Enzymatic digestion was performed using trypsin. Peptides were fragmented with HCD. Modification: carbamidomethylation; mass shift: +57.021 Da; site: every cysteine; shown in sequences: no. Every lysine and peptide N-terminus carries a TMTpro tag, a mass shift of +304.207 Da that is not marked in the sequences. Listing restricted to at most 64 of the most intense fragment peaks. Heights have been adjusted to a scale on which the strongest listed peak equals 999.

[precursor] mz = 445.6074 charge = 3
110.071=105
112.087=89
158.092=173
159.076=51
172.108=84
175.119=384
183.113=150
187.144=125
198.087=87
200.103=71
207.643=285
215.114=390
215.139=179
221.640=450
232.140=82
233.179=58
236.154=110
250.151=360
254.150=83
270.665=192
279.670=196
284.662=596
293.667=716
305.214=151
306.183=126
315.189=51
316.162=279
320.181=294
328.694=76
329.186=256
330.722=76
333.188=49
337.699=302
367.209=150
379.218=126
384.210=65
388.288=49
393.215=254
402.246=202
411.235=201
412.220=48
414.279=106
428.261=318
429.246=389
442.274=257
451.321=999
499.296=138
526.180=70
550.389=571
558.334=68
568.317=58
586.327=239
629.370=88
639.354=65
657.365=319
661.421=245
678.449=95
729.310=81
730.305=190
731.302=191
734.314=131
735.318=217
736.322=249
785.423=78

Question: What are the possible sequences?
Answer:
  HGSAQVK (prob. 98%)

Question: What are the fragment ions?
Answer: 451.321 is y1 +K, 550.389 is y2 +V, 678.449 is y3 +Q, 442.274 is b1 +H, 221.640 is b1 2+, 499.296 is b2 +G, 250.151 is b2 2+, 586.327 is b3 +S, 293.667 is b3 2+, 657.365 is b4 +A, 329.186 is b4 2+, 785.423 is b5 +Q, 393.215 is b5 2+, 661.421 is y3-NH3, 568.317 is b3-H2O, 284.662 is b3-H2O 2+, 639.354 is b4-H2O, 320.181 is b4-H2O 2+, 384.210 is b5-H2O 2+, 414.279 is a1, 558.334 is a3, 629.370 is a4, 159.076 is internal-SA, 172.108 is internal-AQ-CO, 200.103 is internal-AQ, 110.071 is immonium H, 305.214 is tag ion

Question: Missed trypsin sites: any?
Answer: Zero.

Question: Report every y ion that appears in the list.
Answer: y1, y2 and y3.

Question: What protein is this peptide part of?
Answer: Hemoglobin subunit alpha (Hba, P01942), residues 51 to 57 (other genes whose proteins hold it: 9).

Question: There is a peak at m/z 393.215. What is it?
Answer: At m/z 393.215 the ion is b5 2+, which denotes the first 5 residues (HGSAQ), charge 2+.